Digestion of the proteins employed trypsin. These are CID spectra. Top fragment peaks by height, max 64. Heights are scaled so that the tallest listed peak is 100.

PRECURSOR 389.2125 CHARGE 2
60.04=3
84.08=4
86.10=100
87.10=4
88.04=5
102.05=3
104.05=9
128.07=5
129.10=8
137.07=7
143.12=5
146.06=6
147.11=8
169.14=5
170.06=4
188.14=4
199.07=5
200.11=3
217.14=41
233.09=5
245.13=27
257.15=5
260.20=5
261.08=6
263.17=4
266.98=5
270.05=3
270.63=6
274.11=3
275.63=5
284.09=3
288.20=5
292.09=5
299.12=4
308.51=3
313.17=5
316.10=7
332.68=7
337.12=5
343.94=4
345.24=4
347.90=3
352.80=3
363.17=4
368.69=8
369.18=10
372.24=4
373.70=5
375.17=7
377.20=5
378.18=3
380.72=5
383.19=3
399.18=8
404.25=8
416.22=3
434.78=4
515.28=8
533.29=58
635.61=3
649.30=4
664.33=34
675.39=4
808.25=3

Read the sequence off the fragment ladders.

Charge 2+ and m/z 389.2125 put the neutral mass of the precursor at 776.410 Da.

y ions: C-terminus first, starting mass water plus a proton (19.018):
y1 147.11: +128.09 = K
y2 260.20: +113.09 = L/I
y4 404.25: +144.05 = tentatively G + S, order unknown
y5 533.29: +129.04 = E
y6 664.33: +131.04 = M
The last y ion falls 113.09 short of MH+, which corresponds to L/I

From these steps alone: LME<gap 144.05>LK. Leu and Ile weigh the same, so both are written L.

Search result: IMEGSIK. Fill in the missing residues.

GS accounts for the 144.05 gap (calc. 144.053).
Peptide mass: 776.410 Da (calculated).

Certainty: firm, 99%
Peaks accounted for: 60.04 [immonium S], 84.08 [immonium K-NH3], 86.10 [immonium L/I], 87.10 [immonium L/I+i], 102.05 [immonium E], 104.05 [immonium M], 129.10 [y1-H2O], 147.11 [y1], 217.14 [a2], 245.13 [b2], 260.20 [y2], 332.68 [y6^2], 404.25 [y4], 515.28 [y5-H2O], 533.29 [y5], 664.33 [y6]